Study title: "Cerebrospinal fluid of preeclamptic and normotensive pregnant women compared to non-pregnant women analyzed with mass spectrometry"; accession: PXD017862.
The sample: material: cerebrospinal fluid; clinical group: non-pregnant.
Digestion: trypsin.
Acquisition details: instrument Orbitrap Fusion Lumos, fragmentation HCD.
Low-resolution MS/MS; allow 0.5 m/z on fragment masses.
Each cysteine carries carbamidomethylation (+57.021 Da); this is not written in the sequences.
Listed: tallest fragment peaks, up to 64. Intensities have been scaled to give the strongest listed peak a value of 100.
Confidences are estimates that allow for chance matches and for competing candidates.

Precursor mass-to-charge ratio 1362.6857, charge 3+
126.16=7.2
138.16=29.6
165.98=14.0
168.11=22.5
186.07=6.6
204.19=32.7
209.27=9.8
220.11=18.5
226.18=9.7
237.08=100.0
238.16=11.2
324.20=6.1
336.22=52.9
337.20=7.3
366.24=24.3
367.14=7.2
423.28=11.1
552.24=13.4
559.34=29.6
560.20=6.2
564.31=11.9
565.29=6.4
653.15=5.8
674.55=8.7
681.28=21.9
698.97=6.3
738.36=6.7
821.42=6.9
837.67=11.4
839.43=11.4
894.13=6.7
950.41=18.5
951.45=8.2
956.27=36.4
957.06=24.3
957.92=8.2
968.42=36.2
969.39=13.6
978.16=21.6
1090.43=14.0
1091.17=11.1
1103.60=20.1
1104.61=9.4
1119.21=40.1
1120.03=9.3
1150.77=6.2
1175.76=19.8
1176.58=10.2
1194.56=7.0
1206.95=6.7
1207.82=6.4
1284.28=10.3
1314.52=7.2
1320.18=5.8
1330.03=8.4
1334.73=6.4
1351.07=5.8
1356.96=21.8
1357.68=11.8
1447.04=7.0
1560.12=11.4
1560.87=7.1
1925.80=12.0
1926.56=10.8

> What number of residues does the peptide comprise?
Number of residues: 39.

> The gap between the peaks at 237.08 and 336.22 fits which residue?
Subtraction gives 99.14, which matches the residue mass of valine (V) (99.07).

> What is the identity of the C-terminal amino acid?
It is lysine (K).

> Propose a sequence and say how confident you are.
  VHVSEEGTEPEAMLQVLGPKPALPAGTEDTAKEDAANRK (0.99)

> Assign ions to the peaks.
mz,ion
559.34,y5
1103.60,y10
674.55,y12(2+)
894.13,y17(2+)
978.16,y19(2+)
1090.43,y21(2+)
1119.21,y22(2+)
1175.76,y23(2+)
1447.04,y28(2+)
1560.12,y30(2+)
1925.80,y37(2+)
1284.28,y37(3+)
1330.03,y38(3+)
237.08,b2
336.22,b3
423.28,b4
552.24,b5
681.28,b6
738.36,b7
839.43,b8
968.42,b9
1194.56,b11
698.97,b13(2+)
1150.77,b22(2+)
1206.95,b23(2+)
1320.18,b26(2+)
220.11,b2-17
821.42,b8-18
950.41,b9-18
209.27,y3(2+) or a2
837.67,b24(3+) or y16(2+)
1356.96,precursor-18(3+)
560.20,y5 M+1
951.45,b9-18 M+1
969.39,b9 M+1
1104.61,y10 M+1

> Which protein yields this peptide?
Gelsolin (GSN, P06396), residues 258 to 296.

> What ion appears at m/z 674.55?
The signal at m/z 674.55 is annotated y12(2+): the last 12 residues (EDTAKEDAANRK), charge 2+.